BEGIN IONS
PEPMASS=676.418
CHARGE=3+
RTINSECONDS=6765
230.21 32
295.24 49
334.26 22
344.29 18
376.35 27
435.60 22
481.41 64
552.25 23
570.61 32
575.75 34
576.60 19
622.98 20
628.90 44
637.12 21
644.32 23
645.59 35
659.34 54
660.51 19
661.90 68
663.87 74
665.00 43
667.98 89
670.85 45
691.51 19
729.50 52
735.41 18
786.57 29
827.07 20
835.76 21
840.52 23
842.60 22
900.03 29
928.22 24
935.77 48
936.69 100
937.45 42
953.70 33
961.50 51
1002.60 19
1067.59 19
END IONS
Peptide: (tmt)-NLIVNGLVLASDGRK(tmt) (95%)
Mods: a TMT 6/10/11-plex tag on the N-terminus and a TMT 6/10/11-plex tag on K15 | Theoretical neutral mass: 2026.2305 Da | Explained intensity: 22% | Cleavages seen: 7 of 14 | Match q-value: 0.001 | Protein match: isoleucine--tRNA ligase (PAPYR_809, A0ABQ8UWE3) | Organism: Paratrimastix pyriformis | Neutral mass: 2026.232 Da
Peaks accounted for:
y12²⁺: 729.50
y3²⁺: 295.24
prec-H2O³⁺: 670.85
b7: 953.70
b3: 570.61
y1: 376.35
b6: 840.52
y14²⁺: 842.60
y10²⁺: 622.98
b1: 344.29

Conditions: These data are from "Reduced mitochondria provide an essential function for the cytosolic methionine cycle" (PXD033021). The sample originates from Paratrimastix pyriformis. Sample conditions: material: cells; tmt channels: differential centrifugation subcellular fractions (LOPIT). The protease used was trypsin. The fragmentation method was CID, and the measurements were made on Orbitrap Fusion. Fragment m/z values are accurate only to about 0.5.